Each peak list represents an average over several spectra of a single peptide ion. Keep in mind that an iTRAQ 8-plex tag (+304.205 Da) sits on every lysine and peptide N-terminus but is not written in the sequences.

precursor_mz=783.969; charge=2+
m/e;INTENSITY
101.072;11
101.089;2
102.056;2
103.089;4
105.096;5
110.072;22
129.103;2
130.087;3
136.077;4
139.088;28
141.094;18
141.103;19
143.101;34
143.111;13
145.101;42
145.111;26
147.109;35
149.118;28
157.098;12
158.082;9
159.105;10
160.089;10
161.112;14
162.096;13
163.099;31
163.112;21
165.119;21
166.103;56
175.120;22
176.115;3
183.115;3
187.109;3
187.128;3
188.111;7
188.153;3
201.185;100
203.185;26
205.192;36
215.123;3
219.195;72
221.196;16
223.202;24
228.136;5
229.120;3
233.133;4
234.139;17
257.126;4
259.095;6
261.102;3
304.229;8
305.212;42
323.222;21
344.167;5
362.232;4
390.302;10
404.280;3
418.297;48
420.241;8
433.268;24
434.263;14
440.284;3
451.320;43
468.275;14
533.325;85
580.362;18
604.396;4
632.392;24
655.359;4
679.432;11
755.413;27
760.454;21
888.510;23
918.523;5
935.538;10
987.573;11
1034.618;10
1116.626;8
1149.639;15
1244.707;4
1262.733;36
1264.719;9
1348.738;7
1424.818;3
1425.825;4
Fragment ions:
- 451.320: y1
- 580.362: y2
- 679.432: y3
- 935.538: y5
- 468.275: y5^2+
- 1034.618: y6
- 1149.639: y7
- 418.297: b1
- 533.325: b2
- 632.392: b3
- 760.454: b4
- 888.510: b5
- 987.573: b6
- 1116.626: b7
- 918.523: y5-17
- 390.302: a1
- 604.396: a3
- 101.072: imm(Q)
- 102.056: imm(E)
- 305.212: whole tag
Possible sequences:
1. IDVQQVEK [confident]
PTMs: only the fixed ones
Share of listed intensity explained: 29%
Bond coverage: 7 of 7
Protein: 4-hydroxy-3-methylbut-2-en-1-yl diphosphate synthase (flavodoxin) (ispG, P62620)
Location: 365-372
Organism: Escherichia coli

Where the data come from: The sample was prepared from Escherichia coli. Precursor fragmentation: HCD.